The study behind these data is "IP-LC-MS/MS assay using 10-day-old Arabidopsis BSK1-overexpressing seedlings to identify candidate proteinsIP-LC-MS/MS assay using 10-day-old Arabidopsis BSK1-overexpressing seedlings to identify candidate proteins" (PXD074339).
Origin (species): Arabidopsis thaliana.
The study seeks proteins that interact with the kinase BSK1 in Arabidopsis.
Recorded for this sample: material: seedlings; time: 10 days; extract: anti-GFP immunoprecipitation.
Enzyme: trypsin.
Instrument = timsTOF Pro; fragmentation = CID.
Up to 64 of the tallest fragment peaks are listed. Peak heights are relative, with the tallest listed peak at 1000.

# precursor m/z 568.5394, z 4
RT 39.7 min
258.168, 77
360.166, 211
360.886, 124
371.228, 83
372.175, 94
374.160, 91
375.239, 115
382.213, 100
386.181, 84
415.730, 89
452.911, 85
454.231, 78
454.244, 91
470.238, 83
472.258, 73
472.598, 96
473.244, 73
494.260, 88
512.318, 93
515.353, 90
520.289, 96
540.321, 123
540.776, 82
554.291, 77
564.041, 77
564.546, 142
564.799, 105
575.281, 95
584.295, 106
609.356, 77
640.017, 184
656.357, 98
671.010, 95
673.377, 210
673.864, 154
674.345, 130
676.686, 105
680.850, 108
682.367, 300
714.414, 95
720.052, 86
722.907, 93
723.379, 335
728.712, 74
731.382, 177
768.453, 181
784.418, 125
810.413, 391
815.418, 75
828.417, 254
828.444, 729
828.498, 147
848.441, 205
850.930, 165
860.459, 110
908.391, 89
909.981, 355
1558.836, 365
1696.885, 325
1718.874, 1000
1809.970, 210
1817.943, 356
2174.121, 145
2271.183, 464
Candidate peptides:
  PEGAVVC(cam)NVEHHVGDRGVLAR 0.80
  something unlisted 0.20
Measured neutral mass: 2270.128 Da
Peak annotations: y15+ 1718.87, precursor+ 2271.18, y14+ 1558.84, y16+ 1817.94, y19+++ 682.37, y12++ 673.38, y7-H2O+ 768.45, y15-H2O++ 850.93, y20+ 2174.12, y10++ 540.32, y14+++ 520.29, y13++ 722.91, int(GDRG) 386.18, b5+ 454.23, y5++ 258.17, precursor-H2O++++ 564.04